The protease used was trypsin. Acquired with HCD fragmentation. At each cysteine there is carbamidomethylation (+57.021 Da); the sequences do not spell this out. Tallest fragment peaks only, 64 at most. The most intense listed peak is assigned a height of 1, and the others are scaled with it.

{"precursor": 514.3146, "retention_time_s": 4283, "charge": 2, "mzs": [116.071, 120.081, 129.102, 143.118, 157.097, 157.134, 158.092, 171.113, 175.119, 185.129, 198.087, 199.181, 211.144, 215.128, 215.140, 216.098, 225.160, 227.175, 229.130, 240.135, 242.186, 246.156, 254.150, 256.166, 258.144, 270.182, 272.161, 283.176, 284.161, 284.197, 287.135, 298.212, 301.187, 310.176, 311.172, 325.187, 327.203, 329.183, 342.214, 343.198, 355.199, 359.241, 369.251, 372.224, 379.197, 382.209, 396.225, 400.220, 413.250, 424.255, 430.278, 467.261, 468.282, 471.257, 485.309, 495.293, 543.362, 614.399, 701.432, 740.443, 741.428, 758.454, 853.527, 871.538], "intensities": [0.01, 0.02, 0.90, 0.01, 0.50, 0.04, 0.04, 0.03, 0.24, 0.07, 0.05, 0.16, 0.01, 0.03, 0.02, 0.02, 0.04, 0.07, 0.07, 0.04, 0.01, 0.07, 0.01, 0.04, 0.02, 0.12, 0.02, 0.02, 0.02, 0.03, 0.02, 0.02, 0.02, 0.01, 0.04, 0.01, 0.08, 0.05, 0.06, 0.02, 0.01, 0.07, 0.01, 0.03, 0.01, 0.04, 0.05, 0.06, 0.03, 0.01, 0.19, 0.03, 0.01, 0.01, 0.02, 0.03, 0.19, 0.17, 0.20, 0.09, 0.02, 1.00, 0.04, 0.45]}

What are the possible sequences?
#1 [+43.0058]-LLGSALALAR [0.99]

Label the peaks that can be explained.
175.119: y1, 246.156: y2, 359.241: y3, 430.278: y4, 543.362: y5, 614.399: y6, 701.432: y7, 758.454: y8, 871.538: y9, 157.097: b1, 270.182: b2, 327.203: b3, 158.092: y1-NH3, 229.130: y2-NH3, 342.214: y3-NH3, 413.250: y4-NH3, 740.443: y8-H2O, 741.428: y8-NH3, 396.225: b4-H2O, 467.261: b5-H2O, 129.102: a1, 242.186: a2, 143.118: int. LG-CO, 157.134: int. AL-CO, 171.113: int. LG, 185.129: int. AL, 198.087: int. GSA-H2O, 216.098: int. GSA, 240.135: int. LGS-H2O, 254.150: int. SAL-H2O, 256.166: int. ALA, 258.144: int. LGS, 272.161: int. SAL, 298.212: int. LAL, 329.183: int. LGSA, 343.198: int. SALA, 369.251: int. ALAL

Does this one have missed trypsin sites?
Missed sites: 0.

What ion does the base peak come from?
That's y8 at m/z 758.454, in other words the last 8 residues (GSALALAR), charge 1+.

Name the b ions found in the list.
b1, b2 and b3.

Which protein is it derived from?
NADPH oxidase 2 (CYBB, P04839), residues 45 to 54.